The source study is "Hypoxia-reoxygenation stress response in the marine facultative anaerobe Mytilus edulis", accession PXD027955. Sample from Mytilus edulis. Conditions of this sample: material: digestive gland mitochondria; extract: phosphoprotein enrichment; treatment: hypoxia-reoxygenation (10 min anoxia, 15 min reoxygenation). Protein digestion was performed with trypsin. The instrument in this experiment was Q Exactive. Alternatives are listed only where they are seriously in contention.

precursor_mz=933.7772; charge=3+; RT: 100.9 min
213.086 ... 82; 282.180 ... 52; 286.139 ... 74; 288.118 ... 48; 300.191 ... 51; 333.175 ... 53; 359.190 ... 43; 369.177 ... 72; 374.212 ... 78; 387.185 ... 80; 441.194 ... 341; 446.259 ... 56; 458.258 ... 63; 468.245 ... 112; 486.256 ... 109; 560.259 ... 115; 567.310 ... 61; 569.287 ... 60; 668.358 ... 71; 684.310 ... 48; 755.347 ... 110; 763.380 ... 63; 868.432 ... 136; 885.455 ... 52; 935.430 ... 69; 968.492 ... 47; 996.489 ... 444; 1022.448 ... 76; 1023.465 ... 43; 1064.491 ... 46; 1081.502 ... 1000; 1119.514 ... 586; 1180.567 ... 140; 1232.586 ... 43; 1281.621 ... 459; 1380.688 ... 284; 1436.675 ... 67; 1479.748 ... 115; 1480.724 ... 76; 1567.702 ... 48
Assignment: SVIHSC(cam)ALQPDLDMLPSGDSTEIGEK - very strong
Chemical formula: C117H191N31O44S2
Monoisotopic mass: 2798.3103 Da
Precursor mass error: -0.2 ppm
Cleavages seen: 13 of 25
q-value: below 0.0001
Species: Mytilus edulis
Order not shown by the fragments: S1-I3, H4-C6, P10-D13, G18-D19, S20-E22, G24-K26
Peak identities:
b3-H2O	282.180
b3	300.191
y3	333.175
b7-H2O^2	369.177
int(PDLD)	441.194
y4	446.259
y11^2	560.259
b6	684.310
b7	755.347
y7	763.380
b8	868.432
y9	935.430
a9	968.492
b9	996.489
y10	1022.448
y11	1119.514
y12	1232.586
b13	1436.675
b14	1567.702